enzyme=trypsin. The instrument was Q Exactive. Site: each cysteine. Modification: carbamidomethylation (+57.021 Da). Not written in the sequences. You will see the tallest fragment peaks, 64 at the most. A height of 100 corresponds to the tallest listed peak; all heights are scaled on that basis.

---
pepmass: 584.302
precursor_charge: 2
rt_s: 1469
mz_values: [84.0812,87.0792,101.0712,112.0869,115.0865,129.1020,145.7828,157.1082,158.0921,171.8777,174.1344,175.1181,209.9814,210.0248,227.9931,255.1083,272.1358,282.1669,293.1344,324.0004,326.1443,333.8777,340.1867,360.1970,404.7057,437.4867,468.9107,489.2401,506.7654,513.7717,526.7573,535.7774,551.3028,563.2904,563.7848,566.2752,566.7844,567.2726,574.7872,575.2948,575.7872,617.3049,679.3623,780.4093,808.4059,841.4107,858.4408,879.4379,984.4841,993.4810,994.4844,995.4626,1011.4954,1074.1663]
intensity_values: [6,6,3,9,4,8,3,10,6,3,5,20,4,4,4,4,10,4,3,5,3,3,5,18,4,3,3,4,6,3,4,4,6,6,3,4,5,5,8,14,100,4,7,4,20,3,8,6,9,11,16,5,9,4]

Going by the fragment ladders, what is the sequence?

Neutral mass 1166.589 Da (precursor m/z 584.302, 2+).

For the y series, read from the C-terminus and start from water plus a proton (19.018):
y1 175.1181: +156.1003 = R
y3 360.1970: +185.0789 = a gap (could be A + N, or G + Q, in either order)
y4 489.2401: +129.0431 = E
y5 617.3049: +128.0648 = Q
y7 858.4408: +241.1359 = a gap (could be L/I + Q, in either order)
y8 1011.4954: +153.0546 = H(+15.99)
From the last y ion up to MH+: 156.10 = R

We read the b series from the N-terminus, starting from a proton (1.007):
b(n) 551.3028: +550.2955 = a stretch of undetermined residues
b(n) 679.3623: +128.0595 = Q
b(n) 808.4059: +129.0436 = E
b(n) 879.4379: +71.0320 = A
b(n) 993.4810: +114.0431 = N
From: last b ion; to: whole peptide (MH+ - H2O); difference: 156.11 = R

From these steps alone: RH[+15.9949][241.1359 Da]QEANR.

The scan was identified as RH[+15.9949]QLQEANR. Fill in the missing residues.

The gap of 241.1359 is QL, calculated 241.143.
The whole peptide comes to 1166.590 Da, against 1166.589 measured.

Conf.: highly likely
Marked peaks:
- y1, 175.12
- y3, 360.20
- y4, 489.24
- y5, 617.30
- y7, 858.44
- y8, 1011.50
- b4, 551.30
- b5, 679.36
- b5^2+, 340.19
- b6, 808.41
- b6^2+, 404.71
- b7, 879.44
- b8, 993.48
- y1-H2O, 157.11
- y1-NH3, 158.09
- y2-NH3, 272.14
- y7-NH3, 841.41
- b2-NH3, 293.13
- a2, 282.17
- a6, 780.41
- precursor-H2O^2+, 575.29
- precursor-NH3^2+, 575.79
- imm(Q), 101.07
- imm(R-NH3), 112.09